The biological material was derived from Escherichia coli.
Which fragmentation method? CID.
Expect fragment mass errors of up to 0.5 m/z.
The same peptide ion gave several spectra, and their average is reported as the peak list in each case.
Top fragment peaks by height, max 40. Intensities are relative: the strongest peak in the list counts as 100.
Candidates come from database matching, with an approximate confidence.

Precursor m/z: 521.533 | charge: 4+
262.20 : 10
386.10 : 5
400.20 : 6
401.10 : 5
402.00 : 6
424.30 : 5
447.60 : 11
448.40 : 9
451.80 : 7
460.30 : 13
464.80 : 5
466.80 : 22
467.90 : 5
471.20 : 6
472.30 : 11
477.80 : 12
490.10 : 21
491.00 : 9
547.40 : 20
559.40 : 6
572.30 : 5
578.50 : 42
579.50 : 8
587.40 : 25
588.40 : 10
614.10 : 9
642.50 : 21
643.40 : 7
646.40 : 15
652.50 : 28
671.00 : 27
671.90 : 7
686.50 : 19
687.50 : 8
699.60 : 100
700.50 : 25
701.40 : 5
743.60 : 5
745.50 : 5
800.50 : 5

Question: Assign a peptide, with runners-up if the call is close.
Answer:
1. KPVVYVGGGAITAGC(+57.02)HQQLK: 99%

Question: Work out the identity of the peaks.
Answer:
b4: 424.30
b10^2: 464.80
y14^3: 466.80
y8^2: 471.20
a5: 559.40
y10^2: 578.50
b5: 587.40
b5+i: 588.40
y11^2: 614.10
y12^2: 642.50
y19^3: 652.50
y13^2: 671.00
b6: 686.50
b6+i: 687.50
y14^2: 699.60
b7: 743.60
b8: 800.50

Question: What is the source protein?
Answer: Acetolactate synthase isozyme 3 large subunit (ilvI, P00893), residues 208 to 227.

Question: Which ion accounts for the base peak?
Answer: Ion: y14^2. m/z: 699.60. Corresponds to the last 14 residues (GGGAITAGCHQQLK), charge 2+.

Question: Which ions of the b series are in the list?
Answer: b4, b5, b6, b7, b8 and b10.

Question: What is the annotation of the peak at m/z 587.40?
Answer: At m/z 587.40 the ion is b5, which denotes the first 5 residues (KPVVY), charge 1+.